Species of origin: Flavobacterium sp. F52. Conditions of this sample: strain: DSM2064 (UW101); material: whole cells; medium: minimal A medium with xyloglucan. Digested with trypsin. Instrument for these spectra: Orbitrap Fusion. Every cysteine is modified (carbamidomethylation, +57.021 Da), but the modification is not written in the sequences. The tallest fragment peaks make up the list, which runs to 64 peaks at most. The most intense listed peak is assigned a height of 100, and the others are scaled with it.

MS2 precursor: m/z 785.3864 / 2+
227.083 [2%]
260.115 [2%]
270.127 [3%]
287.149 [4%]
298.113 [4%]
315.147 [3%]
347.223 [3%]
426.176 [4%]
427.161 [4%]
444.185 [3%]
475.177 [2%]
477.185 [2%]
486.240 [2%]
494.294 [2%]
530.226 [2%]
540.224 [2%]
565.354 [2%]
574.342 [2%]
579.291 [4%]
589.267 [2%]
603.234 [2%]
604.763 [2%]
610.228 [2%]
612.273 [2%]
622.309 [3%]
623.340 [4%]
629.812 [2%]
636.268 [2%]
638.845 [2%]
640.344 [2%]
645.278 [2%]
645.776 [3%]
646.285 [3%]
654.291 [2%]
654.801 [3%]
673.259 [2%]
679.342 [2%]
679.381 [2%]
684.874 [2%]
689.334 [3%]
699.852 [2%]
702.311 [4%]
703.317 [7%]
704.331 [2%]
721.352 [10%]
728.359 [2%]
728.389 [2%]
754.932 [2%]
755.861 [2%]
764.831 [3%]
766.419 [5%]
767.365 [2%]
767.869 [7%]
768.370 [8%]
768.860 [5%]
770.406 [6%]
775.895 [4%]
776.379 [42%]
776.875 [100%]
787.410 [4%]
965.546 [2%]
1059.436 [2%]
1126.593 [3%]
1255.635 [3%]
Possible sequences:
#1 QWENNKFEFTVK (99%)
Monoisotopic mass: 1568.7623 Da; Explained intensity: 65%; Bonds covered: 7 of 11; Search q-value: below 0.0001; Neutral mass: 1568.758 Da; Order not fixed by the main ion series: N4-K6, T10-K12
Fragment assignments: y3 (347.223) | y4 (494.294) | y5 (623.340) | y6 (770.406) | y9 (1126.593) | y10 (1255.635) | y11^2+ (721.352) | b2 (315.147) | b3 (444.185) | b9^2+ (612.273) | b2-NH3 (298.113) | b3-H2O (426.176) | b3-NH3 (427.161) | b4-H2O (540.224) | b8-NH3 (1059.436) | b8-NH3^2+ (530.226) | b10-NH3^2+ (654.291) | b11-H2O^2+ (703.317) | a2 (287.149) | precursor-H2O^2+ (776.379) | precursor-NH3^2+ (776.875)